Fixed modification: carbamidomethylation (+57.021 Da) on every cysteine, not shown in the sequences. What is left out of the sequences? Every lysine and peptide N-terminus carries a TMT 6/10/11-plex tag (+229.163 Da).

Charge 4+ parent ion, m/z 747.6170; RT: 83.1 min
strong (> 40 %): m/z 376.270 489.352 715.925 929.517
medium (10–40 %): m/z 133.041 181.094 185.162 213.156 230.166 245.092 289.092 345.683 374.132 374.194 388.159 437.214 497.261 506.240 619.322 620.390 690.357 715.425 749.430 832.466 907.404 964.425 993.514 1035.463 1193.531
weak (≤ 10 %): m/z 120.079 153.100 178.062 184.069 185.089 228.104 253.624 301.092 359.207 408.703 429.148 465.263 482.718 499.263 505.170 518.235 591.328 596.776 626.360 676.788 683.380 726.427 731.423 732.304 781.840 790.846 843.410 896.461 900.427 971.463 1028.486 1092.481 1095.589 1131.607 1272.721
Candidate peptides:
1. EM(ox)LAGCGAGTCQVIVTTPM(ox)EMLK	0.99
Elemental formula: C119[13C]8H217N29[15N]2O40S5
Error: -10.8 ppm
Share of listed intensity explained: 69%
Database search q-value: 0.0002
Observed mass: 2986.439 Da
Annotated peaks: {"133.041": "imm. C(cam)", "185.162": "internal VI-CO", "213.156": "internal VI", "230.166": "cleaved tag", "245.092": "internal PM(ox)", "289.092": "internal CQ", "359.207": "b1+", "374.132": "internal PM(ox)E", "376.270": "y1+", "388.159": "internal CQV", "465.263": "y6-CH4SO++", "489.352": "y2+", "497.261": "y6++", "505.170": "internal PM(ox)EM", "506.240": "b2+", "591.328": "a3+", "619.322": "b3+", "620.390": "y3+", "626.360": "b4-CH4SO+", "683.380": "b5-CH4SO+", "690.357": "b4+", "731.423": "y4-H2O+", "749.430": "y4+", "832.466": "y5-CH4SO+", "843.410": "b6-CH4SO+", "896.461": "y5+", "900.427": "b7-CH4SO+", "907.404": "b6+", "929.517": "y6-CH4SO+", "964.425": "b7+", "971.463": "b8-CH4SO+", "993.514": "y6+", "1028.486": "b9-CH4SO+", "1035.463": "b8+", "1092.481": "b9+", "1131.607": "y8-CH4SO+", "1193.531": "b10+"}

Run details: Sample: Mus musculus. Sample conditions: run type: fraction series; material: striatum; mixed conditions: vehicle + L-dopa and sitagliptin + L-dopa; fraction: fraction 11. The digest was prepared with trypsin. Fragment spectra were generated by HCD and measured on Orbitrap Exploris 240.